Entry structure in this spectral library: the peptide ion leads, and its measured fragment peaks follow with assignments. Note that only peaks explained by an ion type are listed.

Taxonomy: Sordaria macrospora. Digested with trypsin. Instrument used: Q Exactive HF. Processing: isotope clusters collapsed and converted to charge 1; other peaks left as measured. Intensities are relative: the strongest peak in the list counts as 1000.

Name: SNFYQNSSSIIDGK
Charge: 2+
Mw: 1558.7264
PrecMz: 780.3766
ms2:
  120.081: 246  # imm F
  129.103: 156  # y1-H2O
  136.076: 264  # imm Y
  147.113: 102  # y1
  174.087: 76  # a2
  185.056: 67  # b2-NH3
  201.123: 37  # internal SI
  202.082: 1000  # b2
  204.135: 274  # y2
  243.109: 179  # internal QN
  283.144: 197  # internal FY-CO
  292.130: 93  # internal YQ
  311.139: 56  # internal FY
  319.161: 408  # y3
  321.155: 62  # a3
  331.140: 31  # b3-H2O
  332.123: 70  # b3-NH3
  349.150: 537  # b3
  432.245: 369  # y4
  439.195: 59  # internal FYQ
  512.219: 35  # b4
  545.328: 85  # y5
  632.365: 129  # y6
  719.393: 198  # y7
  806.430: 214  # y8
  903.440: 100  # y9-NH3
  920.468: 527  # y9
  1030.523: 44  # y10-H2O
  1031.498: 366  # y10-NH3
  1048.527: 325  # y10
  1194.561: 60  # y11-NH3
  1211.587: 410  # y11
P(correct): 90%

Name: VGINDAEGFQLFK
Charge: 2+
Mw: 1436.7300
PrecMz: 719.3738
ms2:
  101.071: 169  # imm Q
  120.081: 1000  # imm F
  129.102: 362  # a2
  130.086: 247  # y1-NH3
  147.113: 480  # y1
  157.097: 172  # b2
  270.181: 149  # b3
  294.182: 256  # y2
  407.266: 173  # y3
  739.415: 374  # y6
  868.455: 344  # y7
  939.490: 449  # y8
  1054.518: 436  # y9
  1168.569: 512  # y10
  1338.654: 158  # y12
P(correct): 99%

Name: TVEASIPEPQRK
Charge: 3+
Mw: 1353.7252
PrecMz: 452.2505
ms2:
  101.071: 67  # imm Q
  129.102: 178  # y1-H2O
  130.087: 16  # y1-NH3
  147.113: 52  # y1
  173.092: 23  # internal EA-CO
  173.129: 698  # a2
  183.076: 44  # internal EA-H2O
  199.108: 58  # internal PE-CO
  201.088: 44  # internal EA
  201.123: 155  # b2
  227.102: 87  # internal PE
  264.666: 53  # y4^2+
  270.108: 194  # internal EAS-H2O
  288.118: 118  # internal EAS
  383.194: 19  # b4-H2O
  513.290: 16  # y9^2+
  528.325: 247  # y4
  577.812: 15  # y10^2+
  657.370: 23  # y5
  754.421: 1000  # y6
  867.511: 19  # y7
  954.542: 24  # y8
P(correct): 99%

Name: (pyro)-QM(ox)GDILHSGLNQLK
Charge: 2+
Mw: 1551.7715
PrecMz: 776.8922
ms2:
  110.072: 429  # imm H
  129.103: 311  # y1-H2O
  130.086: 208  # y1-NH3
  147.113: 203  # y1
  195.077: 144  # b2-CH4SO
  259.075: 207  # b2
  260.198: 227  # y2
  367.125: 192  # b4-CH4SO
  431.124: 842  # b4
  480.208: 203  # b5-CH4SO
  516.214: 363  # a5
  544.209: 219  # b5
  672.400: 180  # y6
  730.352: 171  # b7-CH4SO
  759.438: 825  # y7
  896.495: 1000  # y8
  1009.580: 390  # y9
  1051.476: 165  # b10
  1165.518: 175  # b11
  1293.592: 317  # b12
P(correct): 99%